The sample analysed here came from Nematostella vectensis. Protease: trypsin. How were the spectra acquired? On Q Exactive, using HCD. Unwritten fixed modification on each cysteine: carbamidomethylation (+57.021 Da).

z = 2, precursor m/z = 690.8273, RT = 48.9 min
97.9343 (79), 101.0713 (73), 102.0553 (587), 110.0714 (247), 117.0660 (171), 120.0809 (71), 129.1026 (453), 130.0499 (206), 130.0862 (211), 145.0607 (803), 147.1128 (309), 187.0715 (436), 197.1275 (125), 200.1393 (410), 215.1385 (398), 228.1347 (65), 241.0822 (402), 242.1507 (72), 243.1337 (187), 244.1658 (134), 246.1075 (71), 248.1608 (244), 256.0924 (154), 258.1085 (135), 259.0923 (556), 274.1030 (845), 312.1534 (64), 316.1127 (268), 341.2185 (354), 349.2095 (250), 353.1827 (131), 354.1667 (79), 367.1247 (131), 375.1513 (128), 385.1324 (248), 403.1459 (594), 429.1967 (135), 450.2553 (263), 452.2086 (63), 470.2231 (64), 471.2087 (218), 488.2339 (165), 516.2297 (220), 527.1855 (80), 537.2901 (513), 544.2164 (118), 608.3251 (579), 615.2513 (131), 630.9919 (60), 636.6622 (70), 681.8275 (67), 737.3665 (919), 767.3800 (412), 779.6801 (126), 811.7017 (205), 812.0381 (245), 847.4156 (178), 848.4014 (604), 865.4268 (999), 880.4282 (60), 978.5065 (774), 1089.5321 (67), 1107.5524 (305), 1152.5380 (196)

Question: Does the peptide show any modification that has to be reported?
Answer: No.

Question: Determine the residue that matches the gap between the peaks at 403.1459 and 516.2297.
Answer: The gap amounts to 113.0838; the matching residue is leucine or isoleucine (L/I) at residue mass 113.0841.

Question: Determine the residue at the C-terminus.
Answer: Lysine (K).

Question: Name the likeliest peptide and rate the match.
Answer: SGEELQEASTTTK, 99%

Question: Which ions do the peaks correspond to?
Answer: y1 (147.1128), y2 (248.1608), y3 (349.2095), y4 (450.2553), y5 (537.2901), y6 (608.3251), y7 (737.3665), y8 (865.4268), y9 (978.5065), y10 (1107.5524), b2 (145.0607), b3 (274.1030), b4 (403.1459), b5 (516.2297), y1-18 (129.1026), y1-17 (130.0862), y8-18 (847.4156), y8-17 (848.4014), y10-18 (1089.5321), b3-18 (256.0924), b4-18 (385.1324), a2 (117.0660), a3 (246.1075), a4 (375.1513), a5 (488.2339), precursor-18(2+) (681.8275), internal-GE (187.0715), internal-EL-28 (215.1385), internal-EE-18 (241.0822), internal-LQ (242.1507), internal-EL (243.1337), internal-QE (258.1085), internal-EE (259.0923), internal-GEE (316.1127), internal-GEEL (429.1967), imm(Q) (101.0713), imm(E) (102.0553)

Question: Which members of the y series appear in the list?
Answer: y1, y2, y3, y4, y5, y6, y7, y8, y9 and y10.